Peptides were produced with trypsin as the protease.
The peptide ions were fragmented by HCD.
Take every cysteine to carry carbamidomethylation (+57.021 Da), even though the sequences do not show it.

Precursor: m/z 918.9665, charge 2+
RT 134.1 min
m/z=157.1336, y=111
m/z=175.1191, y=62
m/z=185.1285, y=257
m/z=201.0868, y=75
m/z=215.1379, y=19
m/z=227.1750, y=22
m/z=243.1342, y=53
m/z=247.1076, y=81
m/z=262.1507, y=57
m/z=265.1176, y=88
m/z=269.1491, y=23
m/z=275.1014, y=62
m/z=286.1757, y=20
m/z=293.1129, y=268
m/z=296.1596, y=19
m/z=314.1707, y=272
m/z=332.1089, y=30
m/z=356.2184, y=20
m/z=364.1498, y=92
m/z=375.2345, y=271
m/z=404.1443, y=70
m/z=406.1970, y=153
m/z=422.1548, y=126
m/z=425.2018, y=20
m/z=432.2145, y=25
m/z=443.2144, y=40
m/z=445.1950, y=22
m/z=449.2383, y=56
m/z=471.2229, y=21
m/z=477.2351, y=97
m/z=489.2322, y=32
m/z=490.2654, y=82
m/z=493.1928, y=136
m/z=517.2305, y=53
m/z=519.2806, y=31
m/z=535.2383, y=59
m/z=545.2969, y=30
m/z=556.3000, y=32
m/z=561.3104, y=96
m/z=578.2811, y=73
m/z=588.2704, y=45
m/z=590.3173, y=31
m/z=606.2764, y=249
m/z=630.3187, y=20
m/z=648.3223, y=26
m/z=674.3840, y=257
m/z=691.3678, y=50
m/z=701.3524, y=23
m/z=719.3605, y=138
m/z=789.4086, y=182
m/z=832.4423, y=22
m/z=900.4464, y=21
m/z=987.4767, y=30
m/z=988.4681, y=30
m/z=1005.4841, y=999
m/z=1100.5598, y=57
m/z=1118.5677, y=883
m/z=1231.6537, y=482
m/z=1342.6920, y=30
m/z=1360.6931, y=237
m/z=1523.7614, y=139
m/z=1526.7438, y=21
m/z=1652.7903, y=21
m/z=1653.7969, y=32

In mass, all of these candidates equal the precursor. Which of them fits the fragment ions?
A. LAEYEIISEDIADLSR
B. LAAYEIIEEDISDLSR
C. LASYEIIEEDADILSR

The answer is LAEYEIISEDIADLSR, option A.

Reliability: very high
Fragment ions:
* 157.1336 = a2
* 175.1191 = y1
* 185.1285 = b2
* 201.0868 = int. AE
* 215.1379 = int. EI-CO
* 227.1750 = int. II
* 243.1342 = int. EI
* 262.1507 = y2
* 265.1176 = int. EY-CO
* 275.1014 = int. EY-H2O
* 286.1757 = a3
* 293.1129 = int. EY
* 296.1596 = b3-H2O
* 314.1707 = b3
* 332.1089 = int. SED
* 356.2184 = int. EII
* 364.1498 = int. AEY
* 375.2345 = y3
* 404.1443 = int. EYE-H2O
* 406.1970 = int. YEI
* 422.1548 = int. EYE
* 445.1950 = int. ISED
* 449.2383 = a4
* 477.2351 = b4
* 490.2654 = y4
* 493.1928 = int. AEYE
* 519.2806 = int. YEII
* 535.2383 = int. EYEI
* 578.2811 = a5
* 588.2704 = b5-H2O
* 606.2764 = b5
* 674.3840 = y6
* 691.3678 = a6
* 701.3524 = b6-H2O
* 719.3605 = b6
* 789.4086 = y7
* 832.4423 = b7
* 900.4464 = y8-H2O
* 987.4767 = y9-H2O
* 1005.4841 = y9
* 1100.5598 = y10-H2O
* 1118.5677 = y10
* 1231.6537 = y11
* 1342.6920 = y12-H2O
* 1360.6931 = y12
* 1523.7614 = y13
* 1652.7903 = y14
* 1653.7969 = y14 13C